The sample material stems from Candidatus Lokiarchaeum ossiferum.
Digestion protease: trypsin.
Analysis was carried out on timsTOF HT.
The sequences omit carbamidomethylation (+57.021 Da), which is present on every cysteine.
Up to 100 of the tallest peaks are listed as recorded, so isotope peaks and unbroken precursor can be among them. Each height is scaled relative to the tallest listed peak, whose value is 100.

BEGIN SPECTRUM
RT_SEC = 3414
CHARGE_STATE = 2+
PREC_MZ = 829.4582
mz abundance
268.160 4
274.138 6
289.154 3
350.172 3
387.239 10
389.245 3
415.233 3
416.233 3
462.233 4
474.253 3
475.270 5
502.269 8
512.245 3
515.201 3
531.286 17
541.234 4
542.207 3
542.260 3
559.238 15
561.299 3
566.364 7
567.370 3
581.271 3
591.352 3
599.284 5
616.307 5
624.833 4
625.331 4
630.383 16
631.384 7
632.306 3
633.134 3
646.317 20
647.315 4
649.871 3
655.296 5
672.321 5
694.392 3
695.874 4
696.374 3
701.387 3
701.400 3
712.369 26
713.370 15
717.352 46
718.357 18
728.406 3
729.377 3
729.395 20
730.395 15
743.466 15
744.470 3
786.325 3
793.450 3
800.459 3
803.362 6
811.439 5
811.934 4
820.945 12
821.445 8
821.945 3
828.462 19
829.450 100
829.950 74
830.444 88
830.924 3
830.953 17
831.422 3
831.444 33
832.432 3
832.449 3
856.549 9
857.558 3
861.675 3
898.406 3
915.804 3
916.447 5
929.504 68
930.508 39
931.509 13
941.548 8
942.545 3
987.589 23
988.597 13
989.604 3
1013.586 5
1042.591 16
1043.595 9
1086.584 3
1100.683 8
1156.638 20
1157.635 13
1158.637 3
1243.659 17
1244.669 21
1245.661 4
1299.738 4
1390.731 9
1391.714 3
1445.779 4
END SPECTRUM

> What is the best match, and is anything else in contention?
GPLFSNIVLADEINR 99%

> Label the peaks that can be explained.
y4: 531.286
y5: 646.317
y6: 717.352
y8: 929.504
y9: 1042.591
y10: 1156.638
y11: 1243.659
y12: 1390.731
y12²⁺: 695.874
b3: 268.160
b4: 415.233
b5: 502.269
b6: 616.307
b7: 729.395
b9: 941.548
b6-NH3: 599.284
b7-NH3: 712.369
b8-NH3: 811.439
a4: 387.239
a7: 701.400
precursor-NH3²⁺: 820.945
precursor²⁺: 829.450
internal-LFSN: 462.233
y5+i: 647.315
y12²⁺+i: 696.374
b7-NH3+i: 713.370
y6+i: 718.357
b7+i: 730.395
precursor-NH3²⁺+i: 821.445
precursor-NH3²⁺+2i: 821.945
precursor²⁺+i: 829.950
precursor²⁺+2i: 830.444
precursor²⁺+3i: 830.953
y8+i: 930.508
y8+2i: 931.509
b9+i: 942.545
y9+i: 1043.595
y10+i: 1157.635
y10+2i: 1158.637
y11+i: 1244.669

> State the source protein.
MoxR family ATPase (NEF87_004460, A0ABY6HXC1), residues 105 to 119.

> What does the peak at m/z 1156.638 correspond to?
mz=1156.638; ion=y10; description=the last 10 residues (NIVLADEINR), charge 1+

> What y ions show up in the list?
y4, y5, y6, y8, y9, y10, y11 and y12.